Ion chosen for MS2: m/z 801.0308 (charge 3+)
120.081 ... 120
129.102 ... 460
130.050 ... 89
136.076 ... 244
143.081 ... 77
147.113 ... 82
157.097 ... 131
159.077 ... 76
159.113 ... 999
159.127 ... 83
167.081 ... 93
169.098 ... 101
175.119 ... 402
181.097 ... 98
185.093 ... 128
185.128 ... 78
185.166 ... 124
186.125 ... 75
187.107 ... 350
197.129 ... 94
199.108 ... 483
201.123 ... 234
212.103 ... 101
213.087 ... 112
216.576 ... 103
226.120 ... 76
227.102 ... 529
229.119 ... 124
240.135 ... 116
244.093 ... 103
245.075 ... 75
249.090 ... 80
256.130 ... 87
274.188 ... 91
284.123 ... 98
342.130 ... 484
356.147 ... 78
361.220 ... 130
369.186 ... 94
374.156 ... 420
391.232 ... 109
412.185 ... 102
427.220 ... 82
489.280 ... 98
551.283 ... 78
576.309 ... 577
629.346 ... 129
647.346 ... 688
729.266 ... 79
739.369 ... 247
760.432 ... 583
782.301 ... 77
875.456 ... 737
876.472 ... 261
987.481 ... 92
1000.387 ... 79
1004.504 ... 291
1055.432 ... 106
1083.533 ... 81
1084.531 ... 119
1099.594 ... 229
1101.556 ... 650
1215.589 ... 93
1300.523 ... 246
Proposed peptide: SVDGAAAGHDSSMNPEDLASQSVR (99%)
Modifications: none | Chemical formula: C95H153N31O40S | Monoisotopic mass: 2400.0612 Da | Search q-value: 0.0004 | Precursor neutral mass: 2400.071 Da
Ion assignments: int AA at 143.081 | int AS at 159.077 | a2 at 159.113 | b2-H2O at 169.098 | y1 at 175.119 | int LA at 185.128 | b2 at 187.107 | int PE-CO at 199.108 | int DL-CO at 201.123 | int NP at 212.103 | int PE at 227.102 | int DL at 229.119 | int DGA at 244.093 | int ED at 245.075 | y2 at 274.188 | b3-H2O at 284.123 | int PED at 342.130 | y3 at 361.220 | b5-H2O at 412.185 | y4 at 489.280 | y10^2 at 551.283 | y5 at 576.309 | y6-H2O at 629.346 | y6 at 647.346 | y7 at 760.432 | y8 at 875.456 | y9-NH3 at 987.481 | y9 at 1004.504 | b12 at 1055.432 | y10-H2O at 1083.533 | y10-NH3 at 1084.531 | y10 at 1101.556 | y11 at 1215.589 | b14 at 1300.523

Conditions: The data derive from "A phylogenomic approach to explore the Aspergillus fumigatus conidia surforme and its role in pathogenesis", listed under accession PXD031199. The sample: material: conidial surface peptides (trypsin shaving); medium: potato dextrose agar. Proteins were cut into peptides with trypsin. MS instrument: Q Exactive HF.